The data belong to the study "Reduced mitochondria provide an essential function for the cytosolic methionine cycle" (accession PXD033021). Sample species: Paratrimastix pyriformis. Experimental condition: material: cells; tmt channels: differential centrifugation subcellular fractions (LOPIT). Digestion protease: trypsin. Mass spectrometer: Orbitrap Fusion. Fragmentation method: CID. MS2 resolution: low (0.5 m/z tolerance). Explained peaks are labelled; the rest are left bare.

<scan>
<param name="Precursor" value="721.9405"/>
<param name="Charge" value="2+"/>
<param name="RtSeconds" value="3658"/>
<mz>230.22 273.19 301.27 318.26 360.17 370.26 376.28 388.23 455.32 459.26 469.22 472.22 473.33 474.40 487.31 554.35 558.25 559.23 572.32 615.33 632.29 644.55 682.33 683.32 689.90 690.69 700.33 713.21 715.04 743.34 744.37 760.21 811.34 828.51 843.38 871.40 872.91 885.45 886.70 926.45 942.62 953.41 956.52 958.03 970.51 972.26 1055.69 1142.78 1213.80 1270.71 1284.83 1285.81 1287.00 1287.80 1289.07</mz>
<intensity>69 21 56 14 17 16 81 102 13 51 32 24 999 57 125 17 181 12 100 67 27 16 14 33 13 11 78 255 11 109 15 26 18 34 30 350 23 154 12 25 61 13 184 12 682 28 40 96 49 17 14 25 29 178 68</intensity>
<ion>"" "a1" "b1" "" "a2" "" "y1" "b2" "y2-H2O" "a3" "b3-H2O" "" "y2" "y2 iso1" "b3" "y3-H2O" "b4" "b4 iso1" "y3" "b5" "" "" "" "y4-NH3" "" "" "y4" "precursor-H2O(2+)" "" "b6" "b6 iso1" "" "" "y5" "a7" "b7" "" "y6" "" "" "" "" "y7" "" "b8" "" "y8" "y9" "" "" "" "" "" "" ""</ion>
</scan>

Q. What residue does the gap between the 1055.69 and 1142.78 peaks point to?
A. The difference is 87.09, which corresponds to serine (S), residue mass 87.03.

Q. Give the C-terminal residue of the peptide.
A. Lysine (K).

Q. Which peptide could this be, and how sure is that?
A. [TMT6plex]-ASVAGQQVPK[TMT6plex]
Estimated confidence: confident, 99%
Alternative assignments: none close

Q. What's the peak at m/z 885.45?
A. mz=885.45; ion=y6; description=the last 6 residues (GQQVPK), charge 1+

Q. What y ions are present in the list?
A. y1, y2, y3, y4, y5, y6, y7, y8 and y9.

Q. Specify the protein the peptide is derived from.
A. Serine/threonine-protein phosphatase PP1 isozyme 9 (PAPYR_125, A0ABQ8UUX6), residues 352 to 361.